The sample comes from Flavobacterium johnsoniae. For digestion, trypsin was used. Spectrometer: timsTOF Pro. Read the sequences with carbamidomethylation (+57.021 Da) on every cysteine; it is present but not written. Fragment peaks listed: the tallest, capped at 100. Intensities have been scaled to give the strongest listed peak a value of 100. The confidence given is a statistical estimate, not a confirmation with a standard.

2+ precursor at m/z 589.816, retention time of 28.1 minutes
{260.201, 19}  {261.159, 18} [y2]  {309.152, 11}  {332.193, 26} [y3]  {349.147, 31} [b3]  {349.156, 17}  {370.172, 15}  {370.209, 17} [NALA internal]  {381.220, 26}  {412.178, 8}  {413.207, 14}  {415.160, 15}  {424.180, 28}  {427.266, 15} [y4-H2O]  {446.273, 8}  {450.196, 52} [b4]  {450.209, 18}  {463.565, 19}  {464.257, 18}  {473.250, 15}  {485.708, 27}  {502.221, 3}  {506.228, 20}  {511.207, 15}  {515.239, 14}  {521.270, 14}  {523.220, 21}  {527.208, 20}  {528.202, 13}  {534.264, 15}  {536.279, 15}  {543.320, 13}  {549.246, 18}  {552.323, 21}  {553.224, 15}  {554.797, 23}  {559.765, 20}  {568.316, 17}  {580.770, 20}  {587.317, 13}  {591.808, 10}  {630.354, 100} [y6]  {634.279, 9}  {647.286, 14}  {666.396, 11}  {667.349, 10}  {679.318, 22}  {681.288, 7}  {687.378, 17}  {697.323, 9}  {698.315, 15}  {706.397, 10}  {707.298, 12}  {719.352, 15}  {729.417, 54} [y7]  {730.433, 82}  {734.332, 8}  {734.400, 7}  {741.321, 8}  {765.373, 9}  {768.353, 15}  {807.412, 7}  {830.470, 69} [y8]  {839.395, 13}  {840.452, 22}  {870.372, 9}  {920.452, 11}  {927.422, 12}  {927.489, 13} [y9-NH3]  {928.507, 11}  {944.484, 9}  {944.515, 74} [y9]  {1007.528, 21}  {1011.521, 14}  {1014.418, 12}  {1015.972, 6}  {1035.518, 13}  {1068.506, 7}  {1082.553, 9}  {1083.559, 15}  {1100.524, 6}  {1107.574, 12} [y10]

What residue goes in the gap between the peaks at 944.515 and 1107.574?
Between the peaks lies a gap of 163.059, matching tyrosine (Y), for which the residue mass is 163.063.

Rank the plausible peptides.
- AYNTVNALANK	near certain, 99%

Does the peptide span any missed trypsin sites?
It has none.

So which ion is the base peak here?
That's y6 at m/z 630.354, in other words the last 6 residues (NALANK), charge 1+.